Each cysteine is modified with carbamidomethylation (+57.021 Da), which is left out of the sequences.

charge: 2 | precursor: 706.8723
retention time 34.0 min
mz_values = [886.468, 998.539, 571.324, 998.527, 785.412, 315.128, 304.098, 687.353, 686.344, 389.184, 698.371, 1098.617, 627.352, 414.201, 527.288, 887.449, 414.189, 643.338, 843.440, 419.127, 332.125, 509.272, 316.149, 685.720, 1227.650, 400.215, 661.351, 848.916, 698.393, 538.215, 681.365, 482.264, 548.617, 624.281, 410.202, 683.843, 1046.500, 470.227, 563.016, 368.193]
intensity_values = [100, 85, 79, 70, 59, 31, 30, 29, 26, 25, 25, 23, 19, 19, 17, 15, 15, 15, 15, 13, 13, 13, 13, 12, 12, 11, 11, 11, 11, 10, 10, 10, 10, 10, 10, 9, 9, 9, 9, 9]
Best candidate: GQEVLTVDPEGLR
Confidence in the match: very high
PTMs: none; Calculated monoisotopic mass: 1411.7307 Da; Error: -0.5 ppm; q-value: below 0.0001; Species: Brucella abortus; Residues whose order the peaks leave open: G1-Q2, P9-R13
Explained peaks:
571.32	y(5)
686.34	y(6)
785.41	y(7)
886.47	y(8)
1098.62	y(10)
1227.65	y(11)
315.13	b(3)
414.20	b(4)
527.29	b(5)
509.27	b(5)-H2O
698.37	parent-NH3 2+
316.15	int(TVD)

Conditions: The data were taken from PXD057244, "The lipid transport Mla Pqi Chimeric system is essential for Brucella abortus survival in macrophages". Sample: Brucella abortus. Experimental condition: material: cell lysate; extract: Strep-tag affinity pull-down of MpcA (MagStrep XT beads). The proteins were cleaved with trypsin. Data acquired on timsTOF Pro.